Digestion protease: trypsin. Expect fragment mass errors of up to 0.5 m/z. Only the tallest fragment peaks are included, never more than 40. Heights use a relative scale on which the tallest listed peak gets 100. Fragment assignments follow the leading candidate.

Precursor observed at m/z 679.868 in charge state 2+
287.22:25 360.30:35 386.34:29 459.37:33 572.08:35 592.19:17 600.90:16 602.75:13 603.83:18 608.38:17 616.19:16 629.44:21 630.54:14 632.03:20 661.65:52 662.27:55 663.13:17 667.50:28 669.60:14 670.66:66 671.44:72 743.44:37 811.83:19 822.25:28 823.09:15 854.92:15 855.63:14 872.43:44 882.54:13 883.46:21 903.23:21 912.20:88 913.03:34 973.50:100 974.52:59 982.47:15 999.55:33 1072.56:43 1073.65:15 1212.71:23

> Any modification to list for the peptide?
No.

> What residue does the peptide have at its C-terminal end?
Lysine, symbol K.

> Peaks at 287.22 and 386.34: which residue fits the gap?
The spacing comes out at 99.12. That corresponds to valine (V), residue mass 99.07.

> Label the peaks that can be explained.
287.22 b(3) | 360.30 y(3) | 386.34 b(4) | 459.37 y(4) | 600.90 y(11)(2+) | 616.19 b(6) | 629.44 y(6) | 670.66 p-H2O(2+) | 743.44 y(7) | 872.43 y(8) | 882.54 b(9)-H2O | 883.46 b(9)-NH3 | 973.50 y(9) | 974.52 y(9) 13C | 982.47 b(10)-NH3 | 999.55 b(10) | 1072.56 y(10) | 1073.65 y(10) 13C | 1212.71 b(12)

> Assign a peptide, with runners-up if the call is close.
TGQVTENGLVNVK (prob. 99%)